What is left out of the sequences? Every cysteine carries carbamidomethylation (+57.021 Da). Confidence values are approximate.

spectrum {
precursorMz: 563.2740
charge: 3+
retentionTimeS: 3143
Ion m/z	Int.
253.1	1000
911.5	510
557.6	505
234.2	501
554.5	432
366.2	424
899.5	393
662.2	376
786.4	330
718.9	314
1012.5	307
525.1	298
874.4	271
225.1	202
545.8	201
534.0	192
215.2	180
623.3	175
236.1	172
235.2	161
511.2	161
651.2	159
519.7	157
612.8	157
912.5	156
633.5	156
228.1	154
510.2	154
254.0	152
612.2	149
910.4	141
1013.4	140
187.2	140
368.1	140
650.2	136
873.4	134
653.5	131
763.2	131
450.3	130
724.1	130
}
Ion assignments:
253.1	b2+
557.6	prec-H2O+++
234.2	y2+
554.5	y9++
366.2	b3+
662.2	y11++
718.9	y12++ or b12-H2O++
874.4	y7+
225.1	a2+
545.8	y9-H2O++
623.3	y5+
651.2	b6+
519.7	y8++
612.8	y10++
510.2	y4+
910.4	b8-H2O+
Best match: DHLVN[+0.9840]AYNHLFESK (moderate) / DHLVNAYN[+0.9840]HLFESK (very low)
Same sequence; the site is what is uncertain.
Neutral mass: 1686.800 Da

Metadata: Taxon: Mus musculus. The study asks which proteins the TP53 target E3 ubiquitin ligase RNF144B controls during suppression of transformation. Oncogene-expressing (E1A and HRas G12V) mouse embryonic fibroblasts carrying a control shRNA against Renilla luciferase or an shRNA against Rnf144b were compared by label-free steady-state proteomics in three biological replicates each. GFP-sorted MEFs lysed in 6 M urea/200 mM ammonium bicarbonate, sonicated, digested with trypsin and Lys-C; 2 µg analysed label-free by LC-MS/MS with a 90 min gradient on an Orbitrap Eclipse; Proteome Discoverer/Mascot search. Recorded for this sample: material: oncogene-expressing (E1A, HRas G12V) mouse embryonic fibroblasts; genotype: control shRNA (Renilla); medium: DMEM with 10% FBS. Protein cleavage by trypsin. The spectra come from Orbitrap Eclipse, and fragmentation was by HCD. Fragment tolerance: 0.5 m/z.